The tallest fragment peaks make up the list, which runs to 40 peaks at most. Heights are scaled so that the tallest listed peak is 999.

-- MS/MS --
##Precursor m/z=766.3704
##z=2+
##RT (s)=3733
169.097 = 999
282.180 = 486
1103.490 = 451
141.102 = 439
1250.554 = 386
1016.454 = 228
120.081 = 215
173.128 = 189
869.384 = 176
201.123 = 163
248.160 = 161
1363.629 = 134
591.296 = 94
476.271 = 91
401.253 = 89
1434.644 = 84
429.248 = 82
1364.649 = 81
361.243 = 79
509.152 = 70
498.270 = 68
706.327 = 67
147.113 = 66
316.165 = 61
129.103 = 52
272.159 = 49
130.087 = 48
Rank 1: PALFSFYDDDITK [very strong, 99%]
Elemental formula: C72H102N14O23; Monoisotopic mass: 1530.7242 Da; Error: +1.3 ppm; Matched intensity: 88%; Backbone bonds with an ion: 11 of 12; Neutral mass: 1530.726 Da; Order not shown by the fragments: P1-A2
Identified fragments: 147.113 y1, 248.160 y2, 361.243 y3, 476.271 y4, 591.296 y5, 706.327 y6, 869.384 y7, 1016.454 y8, 1103.490 y9, 1250.554 y10, 1363.629 y11, 169.097 b2, 282.180 b3, 429.248 b4, 129.103 y1-H2O, 130.087 y1-NH3, 498.270 b5-H2O, 141.102 a2, 401.253 a4, 509.152 internal YDDD, 120.081 imm F

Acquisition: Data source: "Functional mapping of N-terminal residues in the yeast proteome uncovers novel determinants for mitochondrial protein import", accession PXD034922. Sampled organism(s): Saccharomyces cerevisiae. The sample: strain: BY4741; material: cells; genotype: ARD1-protein A tagged; treatment: bait Ard1p (NatA); extract: IgG affinity purification of translating ribosomes (sel-TRAP). Enzymatic digestion was performed using trypsin. Note that the data were acquired on Q Exactive with HCD fragmentation.